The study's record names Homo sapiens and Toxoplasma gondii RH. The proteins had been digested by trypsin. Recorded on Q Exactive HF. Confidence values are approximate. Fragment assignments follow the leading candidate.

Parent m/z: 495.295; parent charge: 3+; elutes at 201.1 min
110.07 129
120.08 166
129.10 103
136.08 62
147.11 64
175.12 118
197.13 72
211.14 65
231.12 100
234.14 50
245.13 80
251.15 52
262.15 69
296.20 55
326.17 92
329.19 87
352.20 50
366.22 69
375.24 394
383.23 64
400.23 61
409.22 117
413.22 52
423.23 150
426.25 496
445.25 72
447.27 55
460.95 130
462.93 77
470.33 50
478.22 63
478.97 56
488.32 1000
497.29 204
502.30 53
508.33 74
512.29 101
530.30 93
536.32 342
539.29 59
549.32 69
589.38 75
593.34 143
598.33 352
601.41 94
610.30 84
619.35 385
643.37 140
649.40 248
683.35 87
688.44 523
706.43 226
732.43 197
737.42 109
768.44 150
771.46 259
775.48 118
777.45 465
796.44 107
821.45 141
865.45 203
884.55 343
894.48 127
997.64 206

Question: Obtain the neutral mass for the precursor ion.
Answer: It comes to 1482.863 Da, via (m/z − 1.00728) × 3.

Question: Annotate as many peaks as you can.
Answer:
* 175.12 = y1
* 262.15 = y2
* 375.24 = y3
* 488.32 = y4
* 601.41 = y5
* 688.44 = y6
* 423.23 = b4
* 536.32 = b5
* 649.40 = b6
* 796.44 = b7
* 245.13 = y2-NH3
* 884.55 = y8-CH4SO
* 997.64 = y9-CH4SO
* 865.45 = b8-H2O
* 352.20 = int. THL
* 110.07 = immonium H

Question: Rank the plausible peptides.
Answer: LATHLLM[Oxidation]SLLISR, 0.99

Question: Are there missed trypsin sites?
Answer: Zero.

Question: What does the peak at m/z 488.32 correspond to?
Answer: The annotation at m/z 488.32 is y4, which stands for the last 4 residues (LISR), charge 1+.